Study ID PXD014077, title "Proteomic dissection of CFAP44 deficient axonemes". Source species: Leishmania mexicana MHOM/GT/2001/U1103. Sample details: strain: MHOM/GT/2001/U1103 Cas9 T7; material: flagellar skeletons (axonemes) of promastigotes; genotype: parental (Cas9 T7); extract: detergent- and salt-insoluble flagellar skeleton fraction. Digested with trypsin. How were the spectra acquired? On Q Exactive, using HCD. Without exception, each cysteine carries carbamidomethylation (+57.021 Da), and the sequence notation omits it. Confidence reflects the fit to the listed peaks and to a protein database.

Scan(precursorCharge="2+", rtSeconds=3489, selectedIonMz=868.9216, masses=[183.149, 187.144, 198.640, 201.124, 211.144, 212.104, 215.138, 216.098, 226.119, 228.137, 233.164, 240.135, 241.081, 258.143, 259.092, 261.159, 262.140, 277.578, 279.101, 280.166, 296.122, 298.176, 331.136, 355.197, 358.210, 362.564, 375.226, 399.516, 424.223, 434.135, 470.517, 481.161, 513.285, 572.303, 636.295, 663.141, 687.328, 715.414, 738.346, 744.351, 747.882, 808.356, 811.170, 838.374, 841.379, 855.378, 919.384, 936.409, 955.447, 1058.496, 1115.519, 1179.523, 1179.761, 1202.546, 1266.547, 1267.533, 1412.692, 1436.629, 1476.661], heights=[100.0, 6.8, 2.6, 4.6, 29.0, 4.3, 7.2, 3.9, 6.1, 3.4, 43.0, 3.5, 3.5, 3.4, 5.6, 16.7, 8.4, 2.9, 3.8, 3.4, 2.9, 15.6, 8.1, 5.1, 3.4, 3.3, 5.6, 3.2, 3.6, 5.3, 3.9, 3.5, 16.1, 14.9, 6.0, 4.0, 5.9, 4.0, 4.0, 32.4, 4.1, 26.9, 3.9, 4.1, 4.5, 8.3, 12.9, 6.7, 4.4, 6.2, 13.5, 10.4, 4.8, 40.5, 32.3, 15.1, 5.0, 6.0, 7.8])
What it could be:
1. FIPISGWQGDNM[Oxidation]IDK, probability 99%
Modified residues: oxidation on M12; Molecular formula: C78H117N19O24S; Calculated mass: 1735.8240 Da; Explained intensity: 52%; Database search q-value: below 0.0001; Precursor neutral mass: 1735.829 Da; Stretches of unproven order: F1-I2, G6-W7, G9-D10, N11-M12, D14-K15
Assignments:
  233.164 a2
  1202.546 y11-CH4SO
  744.351 y7-CH4SO
  1266.547 y11
  808.356 y7
  261.159 b2
  298.176 internal-PIS
  572.303 y5-CH4SO
  1115.519 y10-CH4SO
  919.384 y8-NH3
  1179.523 y10
  262.140 y2
  1476.661 y13
  936.409 y8
  1058.496 y9-CH4SO
  636.295 y5
  687.328 y6-CH4SO
  375.226 y3
  434.135 internal-GDNM[Oxidation]
  355.197 internal-PISG
  240.135 internal-ISG-H2O
  280.166 internal-PIS-H2O
  358.210 b3
  258.143 internal-ISG